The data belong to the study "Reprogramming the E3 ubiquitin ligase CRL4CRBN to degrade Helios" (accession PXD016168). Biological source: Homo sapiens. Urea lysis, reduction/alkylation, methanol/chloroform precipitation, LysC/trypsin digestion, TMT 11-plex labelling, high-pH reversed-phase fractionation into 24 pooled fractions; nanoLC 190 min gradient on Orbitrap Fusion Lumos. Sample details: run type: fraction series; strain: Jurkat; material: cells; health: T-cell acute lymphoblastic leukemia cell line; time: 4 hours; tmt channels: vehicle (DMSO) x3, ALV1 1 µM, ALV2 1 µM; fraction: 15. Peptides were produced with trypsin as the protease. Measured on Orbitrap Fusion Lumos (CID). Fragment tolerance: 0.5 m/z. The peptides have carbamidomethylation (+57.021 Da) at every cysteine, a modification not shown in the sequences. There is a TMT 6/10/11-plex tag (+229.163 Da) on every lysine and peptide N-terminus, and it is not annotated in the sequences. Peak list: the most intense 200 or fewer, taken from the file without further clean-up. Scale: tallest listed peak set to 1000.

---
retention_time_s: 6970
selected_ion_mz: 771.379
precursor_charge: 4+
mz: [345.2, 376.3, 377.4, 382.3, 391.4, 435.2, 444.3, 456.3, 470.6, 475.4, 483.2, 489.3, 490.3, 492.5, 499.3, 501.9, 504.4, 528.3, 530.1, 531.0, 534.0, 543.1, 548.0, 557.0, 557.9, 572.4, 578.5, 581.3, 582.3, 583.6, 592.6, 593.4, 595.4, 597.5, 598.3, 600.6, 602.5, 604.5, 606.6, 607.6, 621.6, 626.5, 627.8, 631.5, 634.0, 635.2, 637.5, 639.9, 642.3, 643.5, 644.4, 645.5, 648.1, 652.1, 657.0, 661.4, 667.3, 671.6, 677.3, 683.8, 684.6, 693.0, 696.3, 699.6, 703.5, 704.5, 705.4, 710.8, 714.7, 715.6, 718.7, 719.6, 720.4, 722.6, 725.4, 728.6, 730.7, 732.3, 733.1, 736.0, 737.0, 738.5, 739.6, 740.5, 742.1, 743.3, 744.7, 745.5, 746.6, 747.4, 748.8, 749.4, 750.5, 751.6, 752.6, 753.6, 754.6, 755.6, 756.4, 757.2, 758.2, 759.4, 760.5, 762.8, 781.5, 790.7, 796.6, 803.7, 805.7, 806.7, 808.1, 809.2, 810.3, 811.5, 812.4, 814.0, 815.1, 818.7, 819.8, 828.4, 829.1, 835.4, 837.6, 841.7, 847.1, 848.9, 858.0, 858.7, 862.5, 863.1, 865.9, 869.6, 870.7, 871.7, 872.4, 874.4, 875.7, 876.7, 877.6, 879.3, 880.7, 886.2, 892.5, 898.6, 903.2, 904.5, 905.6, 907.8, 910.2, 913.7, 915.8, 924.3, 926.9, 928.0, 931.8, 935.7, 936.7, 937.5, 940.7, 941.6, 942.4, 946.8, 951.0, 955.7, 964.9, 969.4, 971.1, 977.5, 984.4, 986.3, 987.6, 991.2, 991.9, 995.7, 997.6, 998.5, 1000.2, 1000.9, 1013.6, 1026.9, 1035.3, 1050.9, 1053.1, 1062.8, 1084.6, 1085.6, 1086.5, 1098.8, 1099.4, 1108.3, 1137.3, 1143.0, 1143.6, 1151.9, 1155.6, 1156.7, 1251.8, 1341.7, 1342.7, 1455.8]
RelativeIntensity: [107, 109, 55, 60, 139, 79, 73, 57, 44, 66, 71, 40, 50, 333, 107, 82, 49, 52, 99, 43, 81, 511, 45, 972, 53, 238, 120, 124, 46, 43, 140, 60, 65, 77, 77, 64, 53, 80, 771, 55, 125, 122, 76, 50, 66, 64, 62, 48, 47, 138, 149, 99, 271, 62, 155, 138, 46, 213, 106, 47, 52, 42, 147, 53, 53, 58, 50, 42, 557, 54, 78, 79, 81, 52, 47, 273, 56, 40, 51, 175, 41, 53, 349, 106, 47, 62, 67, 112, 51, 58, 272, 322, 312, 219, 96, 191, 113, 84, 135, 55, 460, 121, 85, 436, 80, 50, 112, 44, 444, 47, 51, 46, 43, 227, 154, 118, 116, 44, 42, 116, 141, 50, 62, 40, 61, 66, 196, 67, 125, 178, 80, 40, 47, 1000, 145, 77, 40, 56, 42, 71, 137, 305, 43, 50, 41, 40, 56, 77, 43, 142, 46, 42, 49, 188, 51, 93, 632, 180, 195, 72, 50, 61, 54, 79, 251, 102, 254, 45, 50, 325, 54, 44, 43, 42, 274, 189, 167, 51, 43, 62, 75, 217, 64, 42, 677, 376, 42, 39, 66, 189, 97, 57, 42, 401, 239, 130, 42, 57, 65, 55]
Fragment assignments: y3 at 345.2; b5²⁺ at 391.4; y4 at 444.3; b7²⁺ at 492.5; y9²⁺ at 499.3; y10²⁺ at 543.1; b8²⁺ at 557.0; y11²⁺ at 578.5; y5 at 581.3; y5+i at 582.3; b9²⁺ at 606.6; b4-H2O at 626.5; b4 at 644.4; b10²⁺ at 657.0; y12²⁺ at 671.6; y6 at 696.3; b11²⁺ at 714.7; y13²⁺ at 728.6; b12²⁺ at 758.2; b5 at 781.5; b13-H2O²⁺ at 805.7; y7 at 811.5; y15²⁺ at 828.4; b14²⁺ at 871.7; y16²⁺ at 886.2; y17²⁺ at 936.7; y18²⁺ at 986.3; y9 at 997.6; y9+i at 998.5; b16²⁺ at 1000.2; y19²⁺ at 1050.9; y10 at 1084.6; y10+i at 1085.6; y20²⁺ at 1108.3; y21²⁺ at 1151.9; y11 at 1155.6; y11+i at 1156.7; y12 at 1341.7; y13 at 1455.8
Rank 1: LLSTHSDEVTDSINWASGEDDHVVAR
Confidence: high
Elemental formula: C128[13C]4H205N36[15N]O48 | Monoisotopic mass: 3081.4842 Da | Intensity explained: 45% | Bonds covered: 19 of 25 | From protein: Peroxisomal membrane protein PEX13 (PEX13, Q92968) | Organism: Homo sapiens